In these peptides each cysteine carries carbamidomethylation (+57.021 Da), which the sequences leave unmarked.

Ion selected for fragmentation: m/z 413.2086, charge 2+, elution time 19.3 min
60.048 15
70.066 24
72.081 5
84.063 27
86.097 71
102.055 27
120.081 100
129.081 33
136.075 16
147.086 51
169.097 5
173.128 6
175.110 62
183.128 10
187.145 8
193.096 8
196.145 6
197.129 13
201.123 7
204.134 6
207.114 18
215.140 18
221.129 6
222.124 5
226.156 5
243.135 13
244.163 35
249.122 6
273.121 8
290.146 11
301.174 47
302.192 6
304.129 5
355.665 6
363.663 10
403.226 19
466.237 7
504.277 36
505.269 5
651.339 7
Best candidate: SSFTIDR - 0.98
Mods: none
Theoretical neutral mass: 824.4028 Da
Mass error: -0.2 ppm
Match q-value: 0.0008
Protein match: Serine protease, subtilase family (SP_0641, A0A0H2UP55)
Residues: 1376-1382
Neutral mass: 824.403 Da
What each peak is: 86.097 immonium L/I, 120.081 immonium F, 273.121 y(2)-NH3, 290.146 y(2), 304.129 b(3)-H2O, 403.226 y(3), 504.277 y(4), 651.339 y(5)

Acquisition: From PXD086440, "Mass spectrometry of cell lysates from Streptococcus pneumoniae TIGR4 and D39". The study covers Streptococcus pneumoniae TIGR4 and Streptococcus pneumoniae D39. Conditions of this sample: strain: TIGR4; genotype: wild type; material: cell lysate; extract: size-exclusion fractions 4-5, >10 kDa, SDS-PAGE band. Proteins were subjected to digestion with trypsin. These spectra were measured on Q Exactive HF.